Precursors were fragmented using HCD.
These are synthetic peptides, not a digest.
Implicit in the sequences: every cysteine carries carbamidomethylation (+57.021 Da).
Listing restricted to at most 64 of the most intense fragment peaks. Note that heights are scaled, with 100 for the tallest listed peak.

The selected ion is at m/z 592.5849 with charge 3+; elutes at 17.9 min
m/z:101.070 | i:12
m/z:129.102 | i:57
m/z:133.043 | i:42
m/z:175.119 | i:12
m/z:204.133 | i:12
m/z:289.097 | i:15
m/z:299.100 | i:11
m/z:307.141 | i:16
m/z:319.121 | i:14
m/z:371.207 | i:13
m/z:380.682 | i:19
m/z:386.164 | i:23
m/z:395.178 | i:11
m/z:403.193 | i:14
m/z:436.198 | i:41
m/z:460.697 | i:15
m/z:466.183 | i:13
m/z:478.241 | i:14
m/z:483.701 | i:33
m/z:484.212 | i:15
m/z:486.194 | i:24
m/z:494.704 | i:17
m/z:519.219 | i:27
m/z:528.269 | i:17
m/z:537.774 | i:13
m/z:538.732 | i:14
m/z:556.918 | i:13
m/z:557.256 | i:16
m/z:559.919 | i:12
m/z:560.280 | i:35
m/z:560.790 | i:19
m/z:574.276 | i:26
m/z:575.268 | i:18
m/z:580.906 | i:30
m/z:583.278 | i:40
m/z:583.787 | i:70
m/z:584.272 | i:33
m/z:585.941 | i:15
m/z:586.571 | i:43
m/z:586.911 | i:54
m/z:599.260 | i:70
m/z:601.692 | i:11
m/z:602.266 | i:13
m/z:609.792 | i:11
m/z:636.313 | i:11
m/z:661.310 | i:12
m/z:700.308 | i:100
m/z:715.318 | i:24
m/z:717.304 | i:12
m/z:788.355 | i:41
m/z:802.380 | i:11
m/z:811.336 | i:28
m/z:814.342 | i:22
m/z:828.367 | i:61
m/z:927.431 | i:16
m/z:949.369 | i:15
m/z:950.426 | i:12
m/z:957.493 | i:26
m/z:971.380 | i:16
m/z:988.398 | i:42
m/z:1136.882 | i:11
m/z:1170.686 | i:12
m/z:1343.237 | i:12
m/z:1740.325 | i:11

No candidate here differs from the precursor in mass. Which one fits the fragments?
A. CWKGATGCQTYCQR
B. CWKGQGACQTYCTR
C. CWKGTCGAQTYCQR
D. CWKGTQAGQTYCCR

Final answer: B, CWKGQGACQTYCTR. The number of matched b and y ions is 2 for A, 9 for B, 2 for C and 2 for D.

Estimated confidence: secure
Annotation:
- immonium Q, 101.070
- a(1), 133.043
- y(1), 175.119
- CQ internal, 289.097
- a(2), 319.121
- b(7)-NH3^2+, 386.164
- y(3), 436.198
- b(8)-NH3^2+, 466.183
- y(7)-NH3^2+, 486.194
- y(7)^2+, 494.704
- precursor-NH3^3+, 586.911
- y(4), 599.260
- y(5), 700.308
- y(12)^2+, 715.318
- b(7), 788.355
- y(6)-NH3, 811.336
- y(6), 828.367
- y(7), 988.398